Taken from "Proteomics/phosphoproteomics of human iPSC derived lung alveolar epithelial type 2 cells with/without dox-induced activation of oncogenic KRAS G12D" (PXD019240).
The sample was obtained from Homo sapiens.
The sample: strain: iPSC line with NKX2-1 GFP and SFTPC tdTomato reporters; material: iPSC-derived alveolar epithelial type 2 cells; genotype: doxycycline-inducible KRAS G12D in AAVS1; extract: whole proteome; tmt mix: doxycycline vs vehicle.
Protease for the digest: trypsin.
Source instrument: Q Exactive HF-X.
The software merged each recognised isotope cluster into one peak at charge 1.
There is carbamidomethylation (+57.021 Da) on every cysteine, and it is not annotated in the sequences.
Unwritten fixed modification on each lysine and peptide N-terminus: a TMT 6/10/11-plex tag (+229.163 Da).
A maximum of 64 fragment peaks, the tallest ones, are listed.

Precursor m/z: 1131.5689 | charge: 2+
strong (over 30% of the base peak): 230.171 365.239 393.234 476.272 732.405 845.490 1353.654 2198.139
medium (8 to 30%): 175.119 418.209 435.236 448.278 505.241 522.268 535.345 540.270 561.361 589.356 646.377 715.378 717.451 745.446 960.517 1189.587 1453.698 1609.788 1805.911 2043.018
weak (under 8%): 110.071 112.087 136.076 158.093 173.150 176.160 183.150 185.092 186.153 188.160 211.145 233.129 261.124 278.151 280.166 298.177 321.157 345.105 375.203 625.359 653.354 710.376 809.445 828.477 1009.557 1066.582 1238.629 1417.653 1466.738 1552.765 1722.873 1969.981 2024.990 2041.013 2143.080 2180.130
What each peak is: imm R-NH3 = 112.087 | imm Y = 136.076 | y1-NH3 = 158.093 | y1 = 175.119 | internal-IP-CO = 183.150 | internal-SP = 185.092 | internal-IP = 211.145 | tag ion = 230.171 | internal-PY-CO = 233.129 | internal-PY = 261.124 | internal-PLS-H2O = 280.166 | internal-PLS = 298.177 | y2-NH3 = 321.157 | internal-GGDD = 345.105 | a1 = 365.239 | b1 = 393.234 | y3-NH3 = 418.209 | y3 = 435.236 | b2-CH4SO = 476.272 | y4-NH3 = 505.241 | y4 = 522.268 | b2 = 540.270 | b3-CH4SO = 589.356 | a3 = 625.359 | b4-CH4SO = 646.377 | b3 = 653.354 | b4 = 710.376 | y6-NH3 = 715.378 | y6 = 732.405 | b5-CH4SO = 745.446 | b5 = 809.445 | y7 = 845.490 | y8 = 960.517 | b7-CH4SO = 1009.557 | b8-CH4SO = 1066.582 | y11 = 1189.587 | b10-CH4SO = 1238.629 | b11-CH4SO = 1353.654 | b11 = 1417.653 | y13 = 1453.698 | b12-CH4SO = 1466.738 | y14 = 1552.765 | y15 = 1609.788 | y16 = 1722.873 | y17-CH4SO = 1805.911
Match: YM[Oxidation]IGVTYGGDDIPLSPYR (prob. 0.99)
Modifications: oxidation on M2
Formula: C100[13C]4H157N22[15N]O31S
Calculated monoisotopic mass: 2261.1241 Da
Error: -0.4 ppm
Intensity explained: 81%
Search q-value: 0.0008
Neutral mass: 2261.123 Da